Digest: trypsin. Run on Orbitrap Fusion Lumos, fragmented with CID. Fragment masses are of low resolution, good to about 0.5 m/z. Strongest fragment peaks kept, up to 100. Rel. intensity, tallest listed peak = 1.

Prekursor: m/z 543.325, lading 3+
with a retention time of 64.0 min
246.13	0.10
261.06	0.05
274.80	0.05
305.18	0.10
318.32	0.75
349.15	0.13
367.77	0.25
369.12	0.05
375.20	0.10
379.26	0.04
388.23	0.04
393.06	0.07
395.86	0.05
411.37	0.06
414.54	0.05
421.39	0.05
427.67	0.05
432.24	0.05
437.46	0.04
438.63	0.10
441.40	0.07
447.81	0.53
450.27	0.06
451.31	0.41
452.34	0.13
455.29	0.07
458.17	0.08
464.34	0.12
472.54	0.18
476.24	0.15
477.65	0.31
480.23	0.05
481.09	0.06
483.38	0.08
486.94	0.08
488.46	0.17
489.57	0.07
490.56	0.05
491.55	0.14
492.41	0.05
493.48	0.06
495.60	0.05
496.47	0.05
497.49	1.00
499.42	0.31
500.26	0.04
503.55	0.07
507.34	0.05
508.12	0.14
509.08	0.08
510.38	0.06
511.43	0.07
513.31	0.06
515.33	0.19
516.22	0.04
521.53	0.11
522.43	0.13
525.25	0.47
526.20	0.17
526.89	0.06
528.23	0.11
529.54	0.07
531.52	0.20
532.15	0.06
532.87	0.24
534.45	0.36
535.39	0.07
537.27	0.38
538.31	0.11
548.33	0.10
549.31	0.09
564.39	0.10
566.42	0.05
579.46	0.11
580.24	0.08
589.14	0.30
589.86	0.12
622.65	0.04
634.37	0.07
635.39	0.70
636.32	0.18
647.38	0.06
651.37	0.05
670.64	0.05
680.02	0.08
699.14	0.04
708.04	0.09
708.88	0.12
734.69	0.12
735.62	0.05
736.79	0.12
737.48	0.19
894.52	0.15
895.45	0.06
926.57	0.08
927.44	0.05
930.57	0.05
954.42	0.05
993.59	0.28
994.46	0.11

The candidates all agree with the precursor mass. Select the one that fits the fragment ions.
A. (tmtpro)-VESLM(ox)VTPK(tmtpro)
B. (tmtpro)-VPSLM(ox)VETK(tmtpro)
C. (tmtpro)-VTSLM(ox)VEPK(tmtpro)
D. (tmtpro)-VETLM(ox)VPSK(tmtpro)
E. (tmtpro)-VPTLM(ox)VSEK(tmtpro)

D

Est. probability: 99%
Peak labels:
ion	m/z
b6^2	497.49
y3^2	318.32
y3	635.39
b5^2	447.81
y1	451.31
b8^2	589.14
b6	993.59
y4^2	367.77
b2-H2O	515.33
y3+i	636.32
b6-H2O^2	488.46
b5	894.52
y1+i	452.34
y2	538.31
b6+i	994.46
y7^2	548.33
b3	634.37
y5^2	441.40
b5+i	895.45
b2-H2O+i	516.22